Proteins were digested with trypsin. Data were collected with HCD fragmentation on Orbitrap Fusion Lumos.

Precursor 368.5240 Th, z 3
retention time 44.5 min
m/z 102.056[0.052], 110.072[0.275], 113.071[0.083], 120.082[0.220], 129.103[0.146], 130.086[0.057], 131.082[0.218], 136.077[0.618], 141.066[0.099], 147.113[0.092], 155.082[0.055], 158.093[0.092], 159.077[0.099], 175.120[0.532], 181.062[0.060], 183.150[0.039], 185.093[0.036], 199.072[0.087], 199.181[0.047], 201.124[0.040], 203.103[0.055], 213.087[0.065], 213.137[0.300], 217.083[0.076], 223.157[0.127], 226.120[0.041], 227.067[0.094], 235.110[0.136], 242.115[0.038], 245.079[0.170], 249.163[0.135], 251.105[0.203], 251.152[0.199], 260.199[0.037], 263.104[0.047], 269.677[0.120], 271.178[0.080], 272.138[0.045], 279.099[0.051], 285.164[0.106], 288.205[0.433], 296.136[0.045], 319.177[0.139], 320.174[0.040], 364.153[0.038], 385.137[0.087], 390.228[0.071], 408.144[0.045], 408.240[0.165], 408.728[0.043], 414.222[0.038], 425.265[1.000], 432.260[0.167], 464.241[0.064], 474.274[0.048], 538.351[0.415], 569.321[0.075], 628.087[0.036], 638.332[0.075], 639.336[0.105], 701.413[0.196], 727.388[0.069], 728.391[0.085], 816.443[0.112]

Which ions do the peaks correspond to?
m/z 175.120: y1
m/z 288.205: y2
m/z 425.265: y3
m/z 213.137: y3++
m/z 538.351: y4
m/z 269.677: y4++
m/z 701.413: y5
m/z 816.443: y6
m/z 408.728: y6++
m/z 159.077: b2
m/z 158.093: y1-NH3
m/z 271.178: y2-NH3
m/z 408.240: y3-NH3
m/z 464.241: y7-H2O++
m/z 141.066: b2-H2O
m/z 385.137: b4-H2O
m/z 131.082: a2
m/z 217.083: int. ED-CO
m/z 223.157: int. IH-CO
m/z 227.067: int. ED-H2O
m/z 245.079: int. ED
m/z 251.105: int. DY-CO
m/z 251.152: int. IH
m/z 279.099: int. DY
m/z 408.144: int. EDY
m/z 102.056: E immonium
m/z 110.072: H immonium
m/z 136.077: Y immonium

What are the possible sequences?
- GTEDYIHIR (prob. 0.99)

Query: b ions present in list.
b2.

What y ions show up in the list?
y1, y2, y3, y4, y5 and y6.